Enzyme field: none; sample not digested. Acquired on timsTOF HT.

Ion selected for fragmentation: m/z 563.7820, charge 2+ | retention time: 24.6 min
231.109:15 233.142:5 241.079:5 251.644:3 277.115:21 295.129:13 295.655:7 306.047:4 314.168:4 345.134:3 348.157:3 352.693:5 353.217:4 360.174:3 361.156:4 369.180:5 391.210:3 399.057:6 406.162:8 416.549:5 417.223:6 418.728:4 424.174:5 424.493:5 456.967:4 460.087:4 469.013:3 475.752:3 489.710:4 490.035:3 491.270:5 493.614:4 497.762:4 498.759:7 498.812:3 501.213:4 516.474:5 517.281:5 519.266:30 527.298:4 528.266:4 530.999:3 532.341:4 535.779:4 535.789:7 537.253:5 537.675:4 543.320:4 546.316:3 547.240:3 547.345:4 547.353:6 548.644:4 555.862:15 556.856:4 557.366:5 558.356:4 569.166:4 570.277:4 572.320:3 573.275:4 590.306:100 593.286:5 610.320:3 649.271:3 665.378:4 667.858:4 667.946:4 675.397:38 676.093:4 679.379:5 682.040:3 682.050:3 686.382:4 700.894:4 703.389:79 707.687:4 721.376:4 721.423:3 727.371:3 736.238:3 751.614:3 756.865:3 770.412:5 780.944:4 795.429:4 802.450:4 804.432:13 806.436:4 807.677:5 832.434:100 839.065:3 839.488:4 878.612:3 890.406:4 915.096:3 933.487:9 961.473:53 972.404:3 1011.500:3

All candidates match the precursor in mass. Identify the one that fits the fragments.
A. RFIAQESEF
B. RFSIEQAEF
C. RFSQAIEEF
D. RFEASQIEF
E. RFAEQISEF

Final answer: C, RFSQAIEEF.

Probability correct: 99%
Assignments: 295.129 y2 | 424.174 y3 | 537.253 y4 | 391.210 b3 | 519.266 b4 | 590.306 b5 | 295.655 b5 2+ | 703.389 b6 | 832.434 b7 | 961.473 b8 | 277.115 y2-H2O | 406.162 y3-H2O | 573.275 b5-NH3 | 491.270 a4 | 675.397 a6 | 804.432 a7